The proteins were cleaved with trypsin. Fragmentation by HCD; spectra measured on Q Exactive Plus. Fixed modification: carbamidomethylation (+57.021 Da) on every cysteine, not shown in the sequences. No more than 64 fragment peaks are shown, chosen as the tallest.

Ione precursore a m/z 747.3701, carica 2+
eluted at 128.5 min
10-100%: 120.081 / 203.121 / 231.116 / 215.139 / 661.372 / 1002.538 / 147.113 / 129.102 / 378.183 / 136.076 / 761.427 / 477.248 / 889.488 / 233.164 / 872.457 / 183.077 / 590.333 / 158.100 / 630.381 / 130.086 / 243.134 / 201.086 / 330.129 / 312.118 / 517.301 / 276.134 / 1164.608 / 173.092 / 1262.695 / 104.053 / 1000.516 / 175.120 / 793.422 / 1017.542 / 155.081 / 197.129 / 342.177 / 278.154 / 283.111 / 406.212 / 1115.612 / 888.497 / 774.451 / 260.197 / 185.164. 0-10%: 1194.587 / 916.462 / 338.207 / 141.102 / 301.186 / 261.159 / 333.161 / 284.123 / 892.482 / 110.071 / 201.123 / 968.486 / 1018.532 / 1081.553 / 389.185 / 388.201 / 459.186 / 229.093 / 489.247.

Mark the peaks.
104.05: imm. M
120.08: imm. F
129.10: y1-H2O
130.09: y1-NH3
147.11: y1
173.09: a2
183.08: b2-H2O
201.09: b2
260.20: y2
312.12: b3-H2O
330.13: b3
459.19: b4-H2O
517.30: y4
630.38: y5
761.43: y6
872.46: y7-NH3
889.49: y7
1000.52: y8-NH3
1017.54: y8
1164.61: y9

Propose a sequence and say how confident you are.
EAEFQQMLEQLK
Certainty: 0.99
Other contenders: none in contention
Another precursor seems to contribute: MVFINNIALAQMK, 2+, precursor 746.91. Ions: b2 231.12, y2 278.15, b3 378.18, y3 406.21, y4 477.25, y5 590.33, y6 661.37, y7 774.45, y8 888.50, y9 1002.54, y11 1262.70